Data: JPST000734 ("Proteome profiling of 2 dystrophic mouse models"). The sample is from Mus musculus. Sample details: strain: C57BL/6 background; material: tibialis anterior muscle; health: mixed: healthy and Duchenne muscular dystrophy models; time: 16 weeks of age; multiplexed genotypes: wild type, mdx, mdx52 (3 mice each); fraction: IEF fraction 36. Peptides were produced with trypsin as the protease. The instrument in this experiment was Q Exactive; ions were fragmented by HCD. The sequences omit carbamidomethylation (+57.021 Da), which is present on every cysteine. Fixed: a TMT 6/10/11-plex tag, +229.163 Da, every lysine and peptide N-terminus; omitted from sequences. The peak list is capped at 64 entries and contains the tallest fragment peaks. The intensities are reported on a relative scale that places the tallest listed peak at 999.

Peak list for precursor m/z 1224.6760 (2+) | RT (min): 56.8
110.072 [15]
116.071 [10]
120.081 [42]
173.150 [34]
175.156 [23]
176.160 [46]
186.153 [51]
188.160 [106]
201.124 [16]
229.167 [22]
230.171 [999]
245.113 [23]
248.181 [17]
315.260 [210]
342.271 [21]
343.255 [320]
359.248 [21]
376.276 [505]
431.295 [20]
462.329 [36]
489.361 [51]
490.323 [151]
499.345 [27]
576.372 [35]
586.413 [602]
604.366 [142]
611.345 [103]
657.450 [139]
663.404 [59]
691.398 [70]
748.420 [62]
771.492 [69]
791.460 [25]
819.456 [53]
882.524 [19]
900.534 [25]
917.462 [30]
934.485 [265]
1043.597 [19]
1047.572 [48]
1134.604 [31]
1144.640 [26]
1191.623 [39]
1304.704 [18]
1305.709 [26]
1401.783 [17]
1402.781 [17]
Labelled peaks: {"230.17": "cleaved tag", "586.41": "y3", "376.28": "y1", "343.26": "b1", "934.49": "b7", "315.26": "a1", "490.32": "b2", "604.37": "b3", "657.45": "y4", "691.40": "b4", "771.49": "y5", "748.42": "b5", "663.40": "a4", "819.46": "b6", "489.36": "y2", "1047.57": "b8", "120.08": "immonium F", "1191.62": "b10", "462.33": "a2", "576.37": "a3", "1134.60": "b9", "917.46": "b7-NH3", "1144.64": "y8", "1305.71": "b11 M+1", "900.53": "y6", "791.46": "a6", "245.11": "internal TE[+14.0157]", "359.25": "y1-NH3", "1043.60": "y7", "882.52": "y6-H2O", "1304.70": "b11", "1402.78": "y11 M+1", "1401.78": "y11", "201.12": "internal LS"}
Putative IDs:
1. IFNSGADLSGITE[+14.0157]ENAPLK: 90%
Molecular formula: C103[13C]8H180N24[15N]2O35; Monoisotopic mass: 2447.3313 Da; Bond coverage: 18 of 18; Protein match: Alpha-1-antitrypsin 1-5 (Serpina1e, Q00898); Precursor neutral mass: 2447.337 Da